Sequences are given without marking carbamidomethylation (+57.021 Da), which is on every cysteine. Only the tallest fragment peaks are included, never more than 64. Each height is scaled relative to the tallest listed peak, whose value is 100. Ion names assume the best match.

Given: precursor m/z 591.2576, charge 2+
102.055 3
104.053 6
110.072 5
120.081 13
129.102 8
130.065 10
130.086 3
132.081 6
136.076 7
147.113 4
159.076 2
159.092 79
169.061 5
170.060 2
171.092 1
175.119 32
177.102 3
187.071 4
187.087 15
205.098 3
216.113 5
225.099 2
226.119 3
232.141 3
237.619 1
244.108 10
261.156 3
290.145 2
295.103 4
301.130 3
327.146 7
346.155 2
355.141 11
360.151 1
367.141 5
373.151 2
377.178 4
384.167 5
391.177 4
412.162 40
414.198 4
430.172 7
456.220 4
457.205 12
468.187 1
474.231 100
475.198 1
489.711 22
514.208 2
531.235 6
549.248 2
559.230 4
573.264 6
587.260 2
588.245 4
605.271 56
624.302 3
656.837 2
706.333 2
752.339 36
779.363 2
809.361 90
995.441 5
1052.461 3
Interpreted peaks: 175.119 y1 +R, 290.145 y2 +D, 377.178 y3 +S, 474.231 y4 +P, 605.271 y5 +M, 752.339 y6 +F, 809.361 y7 +G, 995.441 y8 +W, 1052.461 y9 +G, 187.071 b2 +EG, 373.151 b3 +W, 430.172 b4 +G, 360.151 y3-NH3, 456.220 y4-H2O, 457.205 y4-NH3, 587.260 y5-H2O, 588.245 y5-NH3, 489.711 y8-NH3^2, 169.061 b2-H2O, 355.141 b3-H2O, 412.162 b4-H2O, 559.230 b5-H2O, 102.055 a1, 159.076 a2, 177.102 internal-GF-CO, 205.098 internal-GF, 216.113 internal-GW-CO, 244.108 internal-GW, 301.130 internal-GWG, 391.177 internal-WGF, 104.053 imm(M), 120.081 imm(F), 159.092 imm(W)
Sequence: EGWGFMPSDR
Reliability: 99%
Modifications: none
Calculated mass: 1180.4971 Da
Mass error: +3.0 ppm
Share of listed intensity explained: 82%
Measured neutral mass: 1180.501 Da

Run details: This one is from Homo sapiens. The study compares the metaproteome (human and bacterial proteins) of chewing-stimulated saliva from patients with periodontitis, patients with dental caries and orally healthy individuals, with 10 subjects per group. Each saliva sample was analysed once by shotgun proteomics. Sample conditions: material: stimulated saliva; extract: LysC and trypsin digest; method: nano-LC C18 reversed phase, Q Exactive HF, top12 DDA HCD. Spectra were acquired by HCD fragmentation.